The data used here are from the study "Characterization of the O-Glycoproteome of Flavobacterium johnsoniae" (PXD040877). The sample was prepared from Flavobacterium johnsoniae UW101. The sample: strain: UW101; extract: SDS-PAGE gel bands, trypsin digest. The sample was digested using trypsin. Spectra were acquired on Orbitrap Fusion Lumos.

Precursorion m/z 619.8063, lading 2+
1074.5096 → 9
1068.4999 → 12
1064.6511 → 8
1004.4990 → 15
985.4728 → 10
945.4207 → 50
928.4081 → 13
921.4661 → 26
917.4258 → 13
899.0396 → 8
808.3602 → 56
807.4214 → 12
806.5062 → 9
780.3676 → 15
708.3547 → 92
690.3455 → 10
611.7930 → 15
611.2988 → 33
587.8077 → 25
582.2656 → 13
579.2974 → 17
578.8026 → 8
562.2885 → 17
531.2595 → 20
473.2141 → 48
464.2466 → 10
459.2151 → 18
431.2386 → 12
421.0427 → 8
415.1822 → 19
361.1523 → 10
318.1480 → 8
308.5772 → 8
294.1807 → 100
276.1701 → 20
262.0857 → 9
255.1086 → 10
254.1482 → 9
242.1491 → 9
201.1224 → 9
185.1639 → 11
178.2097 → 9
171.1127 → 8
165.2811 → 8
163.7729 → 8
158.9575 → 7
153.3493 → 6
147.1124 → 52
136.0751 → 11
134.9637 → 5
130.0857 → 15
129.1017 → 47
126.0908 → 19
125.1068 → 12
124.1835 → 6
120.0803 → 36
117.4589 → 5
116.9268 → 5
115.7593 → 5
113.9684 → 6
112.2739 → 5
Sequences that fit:
#1 (ac)-KM(ox)NVPTTDFK	0.90
Modifications: acetylation on the N-terminus and oxidation on M2
Protein: DUF541 domain-containing protein (Fjoh_4501, A5FBC4)
Location: 75-84
Organism: Flavobacterium johnsoniae
Observed mass: 1237.598 Da
Order not fixed by the main ion series: T6-D8
Labelled peaks:
1074.5096 → 9 [n/a]
1068.4999 → 12 [y9]
1064.6511 → 8 [n/a]
1004.4990 → 15 [y9-CH4SO]
985.4728 → 10 [n/a]
945.4207 → 50 [n/a]
928.4081 → 13 [b8-NH3]
921.4661 → 26 [y8]
917.4258 → 13 [n/a]
899.0396 → 8 [n/a]
808.3602 → 56 [n/a]
807.4214 → 12 [y7]
806.5062 → 9 [n/a]
780.3676 → 15 [n/a]
708.3547 → 92 [y6]
690.3455 → 10 [y6-H2O]
611.7930 → 15 [n/a]
611.2988 → 33 [y5]
587.8077 → 25 [p-CH4SO(2+)]
582.2656 → 13 [n/a]
579.2974 → 17 [n/a]
578.8026 → 8 [n/a]
562.2885 → 17 [n/a]
531.2595 → 20 [b4]
473.2141 → 48 [b8(2+)]
464.2466 → 10 [n/a]
459.2151 → 18 [n/a]
431.2386 → 12 [n/a]
421.0427 → 8 [n/a]
415.1822 → 19 [int. PTTD]
361.1523 → 10 [int. M(ox)NV]
318.1480 → 8 [b2]
308.5772 → 8 [n/a]
294.1807 → 100 [y2]
276.1701 → 20 [y2-H2O]
262.0857 → 9 [int. M(ox)N]
255.1086 → 10 [n/a]
254.1482 → 9 [b2-CH4SO]
242.1491 → 9 [n/a]
201.1224 → 9 [n/a]
185.1639 → 11 [n/a]
178.2097 → 9 [n/a]
171.1127 → 8 [b1]
165.2811 → 8 [n/a]
163.7729 → 8 [n/a]
158.9575 → 7 [n/a]
153.3493 → 6 [n/a]
147.1124 → 52 [y1]
136.0751 → 11 [n/a]
134.9637 → 5 [n/a]
130.0857 → 15 [y1-NH3]
129.1017 → 47 [y1-H2O]
126.0908 → 19 [n/a]
125.1068 → 12 [n/a]
124.1835 → 6 [n/a]
120.0803 → 36 [imm(F)]
117.4589 → 5 [n/a]
116.9268 → 5 [n/a]
115.7593 → 5 [n/a]
113.9684 → 6 [n/a]
112.2739 → 5 [n/a]